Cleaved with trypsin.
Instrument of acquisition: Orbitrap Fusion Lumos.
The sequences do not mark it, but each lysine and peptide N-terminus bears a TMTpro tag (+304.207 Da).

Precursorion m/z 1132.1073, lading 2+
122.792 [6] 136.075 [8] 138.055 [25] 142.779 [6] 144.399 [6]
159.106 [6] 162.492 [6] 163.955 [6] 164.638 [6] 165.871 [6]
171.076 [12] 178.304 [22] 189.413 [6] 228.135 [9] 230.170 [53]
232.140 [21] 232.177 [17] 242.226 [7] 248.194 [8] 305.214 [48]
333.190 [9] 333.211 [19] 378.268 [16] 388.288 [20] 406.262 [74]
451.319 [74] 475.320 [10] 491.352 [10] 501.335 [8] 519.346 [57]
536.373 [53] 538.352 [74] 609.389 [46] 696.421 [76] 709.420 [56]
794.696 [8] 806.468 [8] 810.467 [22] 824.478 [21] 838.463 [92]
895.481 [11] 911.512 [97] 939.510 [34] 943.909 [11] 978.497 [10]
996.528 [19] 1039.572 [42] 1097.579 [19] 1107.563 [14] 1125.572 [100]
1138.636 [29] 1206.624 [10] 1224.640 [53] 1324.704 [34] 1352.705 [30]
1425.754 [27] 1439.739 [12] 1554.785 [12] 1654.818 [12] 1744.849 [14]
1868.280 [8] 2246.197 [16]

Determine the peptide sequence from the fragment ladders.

For the precursor at m/z 1132.1073 in charge state 2+, the neutral mass is 2262.200 Da.

y ions read from the C-terminal end; the starting point is water plus a proton (19.018):
y1 451.319: +432.301 = K(+304.21)
y2 538.352: +87.033 = S
y3 609.389: +71.037 = A
y4 696.421: +87.032 = S
y5 824.478: +128.057 = Q
y6 911.512: +87.034 = S
y7 1039.572: +128.060 = Q
y8 1138.636: +99.064 = V
y(n) 1324.704: +186.068 = possibly W, or A + D, or E + G (order not shown)
y(n) 1425.754: +101.050 = T
y(n) 1554.785: +129.031 = E
y(n) 1744.849: +190.064 = W(+3.99)
Subtract the last y ion from the whole peptide (MH+): 518.36 = possibly L/I + T, after taking off the terminal +304.21 (order not shown)

b ladder, read from the N-terminal end, beginning with a proton (1.007):
b1 406.262: +405.255 = T with the terminal +304.21
b2 519.346: +113.084 = L/I
b3 709.420: +190.074 = W(+3.99)
b4 838.463: +129.043 = E
b5 939.510: +101.047 = T
b6 996.528: +57.018 = G
b7 1125.572: +129.044 = E
b8 1224.640: +99.068 = V
b9 1352.705: +128.065 = Q
b10 1439.739: +87.034 = S
b12 1654.818: +215.079 = possibly N + T, or Q + S (order not shown)
Beyond the last b ion, up to the whole peptide (MH+, less water): 590.38 = an unresolved gap

For the matched peptide, TLW[Trp->Kynurenin]ETGEVQSQSASK, the calculated mass is 2262.199 Da. The steps do not tell L from I, so the letters chosen there are not shown by the ladders.

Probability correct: 0.90
Identified fragments: 228.14 = internal VQ | 305.21 = cleaved tag | 378.27 = a1 | 406.26 = b1 | 451.32 = y1 | 491.35 = a2 | 501.34 = b2-H2O | 519.35 = b2 | 538.35 = y2 | 609.39 = y3 | 696.42 = y4 | 709.42 = b3 | 806.47 = y5-H2O | 810.47 = a4 | 824.48 = y5 | 838.46 = b4 | 911.51 = y6 | 939.51 = b5 | 996.53 = b6 | 1039.57 = y7 | 1097.58 = a7 | 1107.56 = b7-H2O | 1125.57 = b7 | 1138.64 = y8 | 1206.62 = b8-H2O | 1224.64 = b8 | 1324.70 = y10 | 1352.71 = b9 | 1425.75 = y11 | 1439.74 = b10 | 1554.79 = y12 | 1654.82 = b12 | 1744.85 = y13